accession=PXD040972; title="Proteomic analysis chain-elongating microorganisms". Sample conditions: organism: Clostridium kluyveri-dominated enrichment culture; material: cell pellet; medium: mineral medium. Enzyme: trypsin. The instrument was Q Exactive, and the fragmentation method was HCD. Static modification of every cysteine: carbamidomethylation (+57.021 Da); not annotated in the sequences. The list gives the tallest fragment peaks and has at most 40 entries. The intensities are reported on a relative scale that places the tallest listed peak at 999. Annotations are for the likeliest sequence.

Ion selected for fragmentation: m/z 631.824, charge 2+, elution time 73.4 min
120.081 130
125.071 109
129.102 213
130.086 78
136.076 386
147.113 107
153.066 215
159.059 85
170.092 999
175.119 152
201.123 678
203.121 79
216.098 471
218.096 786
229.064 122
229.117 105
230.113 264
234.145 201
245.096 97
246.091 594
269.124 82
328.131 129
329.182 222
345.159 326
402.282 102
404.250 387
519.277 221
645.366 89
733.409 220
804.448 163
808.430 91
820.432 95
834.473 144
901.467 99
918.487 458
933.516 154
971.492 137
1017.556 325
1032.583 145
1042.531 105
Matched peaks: y1 +K 147.113, y2 +S 234.145, y4 +GL 404.250, y5 +D 519.277, y7 +TI 733.409, y8 +A 804.448, y9 +N 918.487, y10 +V 1017.556, b2 +NM 246.091, b3 +V 345.159, y1-H2O 129.102, y1-NH3 130.086, y9-NH3 901.467, b2-NH3 229.064, b3-NH3 328.131, a2 218.096, LS internal 201.123
Plausible peptides:
  NMVNATIDGLSK, very high
Mods: none | Matched intensity: 53% | Bond coverage: 8 of 11
Likely also present: DIDPM[Oxidation]TYAYYQDVKR, charge 3, m/z 631.96; its peaks: y1 175.119, b2 229.117, y3 402.282, y5 645.366, y6 808.430, y7 971.492, y8 1042.531